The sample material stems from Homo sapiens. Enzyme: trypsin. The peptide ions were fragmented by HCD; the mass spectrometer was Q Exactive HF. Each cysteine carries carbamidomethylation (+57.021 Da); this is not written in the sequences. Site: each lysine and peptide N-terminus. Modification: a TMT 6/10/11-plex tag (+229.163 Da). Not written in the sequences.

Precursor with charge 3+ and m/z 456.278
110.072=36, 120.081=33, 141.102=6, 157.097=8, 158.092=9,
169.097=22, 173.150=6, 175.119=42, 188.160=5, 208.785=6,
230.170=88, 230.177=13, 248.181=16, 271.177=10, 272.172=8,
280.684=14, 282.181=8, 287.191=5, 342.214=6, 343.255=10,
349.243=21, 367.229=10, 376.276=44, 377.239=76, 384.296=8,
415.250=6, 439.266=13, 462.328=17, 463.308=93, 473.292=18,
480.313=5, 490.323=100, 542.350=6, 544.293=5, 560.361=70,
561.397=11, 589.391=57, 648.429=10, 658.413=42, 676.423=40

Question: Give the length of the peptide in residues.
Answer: 8 residues in total.

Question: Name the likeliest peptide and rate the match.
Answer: FLVSMPSK
Reliability: confident, 99%
Other candidates: none found

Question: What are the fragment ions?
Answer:
mz,ion
120.081,imm(F)
230.170,tag ion
272.172,y3-NH3++
280.684,y3++
349.243,a1
376.276,y1
377.239,b1
462.328,a2
463.308,y2
490.323,b2
542.350,y3-H2O
560.361,y3
561.397,a3
589.391,b3
648.429,a4
658.413,b4-H2O
676.423,b4

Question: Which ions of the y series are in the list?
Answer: y1, y2 and y3.

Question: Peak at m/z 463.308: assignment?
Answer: That's y2 at m/z 463.308, in other words the last 2 residues (SK), charge 1+.

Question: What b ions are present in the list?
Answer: b1, b2, b3 and b4.